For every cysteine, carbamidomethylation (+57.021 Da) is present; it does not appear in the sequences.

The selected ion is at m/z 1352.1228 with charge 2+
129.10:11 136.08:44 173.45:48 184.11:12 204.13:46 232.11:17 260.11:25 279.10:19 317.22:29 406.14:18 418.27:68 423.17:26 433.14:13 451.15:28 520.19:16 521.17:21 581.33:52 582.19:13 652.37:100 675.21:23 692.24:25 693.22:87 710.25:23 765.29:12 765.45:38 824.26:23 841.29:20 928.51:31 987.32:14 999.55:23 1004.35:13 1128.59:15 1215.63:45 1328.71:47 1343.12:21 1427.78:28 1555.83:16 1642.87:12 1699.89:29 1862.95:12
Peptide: QMYDGDMYGSGAVLSEAYIAYTIGK (0.99)
Chemical formula: C120H179N27O40S2
Calculated mass: 2702.2244 Da
Share of listed intensity explained: 90%
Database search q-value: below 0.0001
Peak identities:
652.37  y6
693.22  b6-NH3
418.27  y4
581.33  y5
1328.71  y12
204.13  y2
1215.63  y11
136.08  immonium Y
765.45  y7
928.51  y8
317.22  y3
1699.89  y17
1427.78  y13
451.15  int YDGD
423.17  b3
692.24  b6-H2O
260.11  b2
710.25  b6
824.26  b7-NH3
999.55  y9
521.17  b4-NH3
1343.12  precursor-H2O++
841.29  b7
279.10  int YD
406.14  b3-NH3
232.11  a2
1555.83  y15
520.19  b4-H2O
1128.59  y10
987.32  b8-NH3
1004.35  b8
1862.95  y18
1642.87  y16
129.10  y1-H2O

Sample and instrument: The study covers Sulfurospirillum multivorans and Sulfurospirillum cavolei NBRC 109482. Proteomics of Sulfurospirillum multivorans and Sulfurospirillum cavolei to study fermentative hydrogen production. Cells were grown on pyruvate alone (fermentation) or pyruvate with fumarate as electron acceptor (respiration), and their proteomes were compared to identify the hydrogenase and enzymes involved in fermentation. Cells lysed by bead mill; crude extract run briefly into SDS gel, band excised, reduced, alkylated, trypsin digested, ZipTip desalted; nano-LC C18 90 min gradient, Orbitrap Fusion DDA with HCD. Recorded for this sample: material: cells; extract: crude extract, short SDS gel cleanup. The protease here was trypsin. Instrument: Orbitrap Fusion; fragmentation: HCD.